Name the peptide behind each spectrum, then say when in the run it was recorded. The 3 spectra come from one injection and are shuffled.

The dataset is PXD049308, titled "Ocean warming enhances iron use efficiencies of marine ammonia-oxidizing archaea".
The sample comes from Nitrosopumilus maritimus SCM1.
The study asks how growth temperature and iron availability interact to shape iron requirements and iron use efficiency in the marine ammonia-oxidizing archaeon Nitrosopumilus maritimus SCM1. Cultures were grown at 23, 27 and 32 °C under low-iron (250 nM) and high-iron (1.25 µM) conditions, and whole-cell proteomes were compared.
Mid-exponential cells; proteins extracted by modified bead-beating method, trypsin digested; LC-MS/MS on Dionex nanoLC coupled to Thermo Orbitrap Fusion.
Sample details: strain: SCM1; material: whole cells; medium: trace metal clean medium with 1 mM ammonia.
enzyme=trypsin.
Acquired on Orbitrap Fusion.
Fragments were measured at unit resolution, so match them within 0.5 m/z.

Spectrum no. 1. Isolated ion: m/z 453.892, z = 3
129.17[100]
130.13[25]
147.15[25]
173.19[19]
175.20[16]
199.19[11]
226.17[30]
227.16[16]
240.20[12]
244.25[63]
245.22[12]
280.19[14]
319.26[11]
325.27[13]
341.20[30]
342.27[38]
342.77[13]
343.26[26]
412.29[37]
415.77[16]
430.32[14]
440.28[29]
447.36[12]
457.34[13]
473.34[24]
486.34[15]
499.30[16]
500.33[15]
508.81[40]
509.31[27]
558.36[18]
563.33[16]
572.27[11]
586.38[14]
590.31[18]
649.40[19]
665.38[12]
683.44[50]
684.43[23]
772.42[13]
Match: DKVSC(cam)SPENVPK (99%)
Annotation: y1-H2O at 129.17, y1 at 147.15, b2-H2O or y2-H2O at 226.17, y2 at 244.25, b3-H2O or y3-H2O at 325.27, y6++ at 342.27, y3 or b3 at 343.26, b4-H2O at 412.29, b4 at 430.32, y4-NH3 at 440.28, y4 at 457.34, y9++ or b9++ at 509.31, b5-H2O at 572.27, y5 at 586.38, b5 at 590.31, y6-H2O at 665.38, y6 at 683.44, y6 isotope at 684.43
RT: 5.9 min

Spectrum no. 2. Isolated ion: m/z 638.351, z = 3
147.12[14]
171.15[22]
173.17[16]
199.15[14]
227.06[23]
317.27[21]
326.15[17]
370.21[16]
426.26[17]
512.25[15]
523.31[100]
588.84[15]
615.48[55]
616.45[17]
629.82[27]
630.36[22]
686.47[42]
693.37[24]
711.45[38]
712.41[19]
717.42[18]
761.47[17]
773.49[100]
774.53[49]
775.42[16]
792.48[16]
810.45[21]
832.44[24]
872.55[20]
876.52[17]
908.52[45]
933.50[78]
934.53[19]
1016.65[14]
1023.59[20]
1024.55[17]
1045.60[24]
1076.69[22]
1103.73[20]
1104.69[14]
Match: EAKDPVAVSGSVSAGQIGLK (99%)
Annotation: y1 at 147.12, a2 at 173.17, y3 at 317.27, b4-H2O at 426.26, b5-H2O at 523.31, y6 at 615.48, y6 isotope at 616.45, y7 at 686.47, b7-H2O at 693.37, b7 at 711.45, b7 isotope at 712.41, y8 at 773.49, y8 isotope at 774.53, b8-H2O at 792.48, b8 at 810.45, y9 at 872.55, y11 at 1016.65, b11-H2O at 1023.59, y12 at 1103.73, y12 isotope at 1104.69
RT: 21.9 min

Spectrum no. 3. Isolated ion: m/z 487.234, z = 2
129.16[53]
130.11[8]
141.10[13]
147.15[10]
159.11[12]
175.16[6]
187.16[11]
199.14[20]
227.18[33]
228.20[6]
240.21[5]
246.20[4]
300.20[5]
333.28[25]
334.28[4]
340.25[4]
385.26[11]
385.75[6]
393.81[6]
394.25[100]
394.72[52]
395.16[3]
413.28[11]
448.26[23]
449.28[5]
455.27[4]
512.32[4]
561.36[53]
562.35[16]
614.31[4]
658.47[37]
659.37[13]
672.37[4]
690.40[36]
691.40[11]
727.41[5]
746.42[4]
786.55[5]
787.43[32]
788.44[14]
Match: ADPEIDGTR (99%)
Annotation: a2 at 159.11, y1 at 175.16, b2 at 187.16, y3 at 333.28, a4 or y7-H2O++ at 385.26, y7++ at 394.25, b4 at 413.28, y4 at 448.26, y4 isotope at 449.28, y5 at 561.36, y5 isotope at 562.35, y6-H2O at 672.37, y6 at 690.40, y6 isotope at 691.40, y7 at 787.43, y7 isotope at 788.44
RT: 6.2 min